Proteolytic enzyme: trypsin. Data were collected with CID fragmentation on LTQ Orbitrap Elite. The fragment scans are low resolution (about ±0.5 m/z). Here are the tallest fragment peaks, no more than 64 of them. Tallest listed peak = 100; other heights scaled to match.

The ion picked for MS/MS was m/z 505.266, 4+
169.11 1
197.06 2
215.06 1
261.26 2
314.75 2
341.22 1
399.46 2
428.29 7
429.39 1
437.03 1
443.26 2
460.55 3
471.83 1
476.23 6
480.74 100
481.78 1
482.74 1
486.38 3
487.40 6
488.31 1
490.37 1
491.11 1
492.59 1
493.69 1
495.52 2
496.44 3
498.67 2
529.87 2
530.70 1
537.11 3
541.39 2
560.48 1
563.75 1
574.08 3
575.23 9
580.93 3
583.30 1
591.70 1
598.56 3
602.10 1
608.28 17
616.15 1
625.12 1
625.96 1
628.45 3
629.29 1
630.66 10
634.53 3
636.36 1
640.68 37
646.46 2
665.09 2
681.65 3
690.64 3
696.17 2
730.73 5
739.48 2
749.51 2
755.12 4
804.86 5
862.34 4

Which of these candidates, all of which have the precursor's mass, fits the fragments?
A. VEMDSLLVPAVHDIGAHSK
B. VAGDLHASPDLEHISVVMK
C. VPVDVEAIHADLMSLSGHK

VPVDVEAIHADLMSLSGHK, choice C. Matched b and y ions per candidate: 6 for A, 10 for B and 26 for C.

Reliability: 99%
Ion assignments:
ion	m/z
y6(2+)	314.75
y4	428.29
y4 M+1	429.39
b9(2+)	480.74
b11(2+)	574.08
y16(3+)	575.23
y11(2+)	598.56
y17(3+)	608.28
y6	628.45
y6 M+1	629.29
b12(2+)	630.66
y18(3+)	640.68
y13(2+)	690.64
y14(2+)	755.12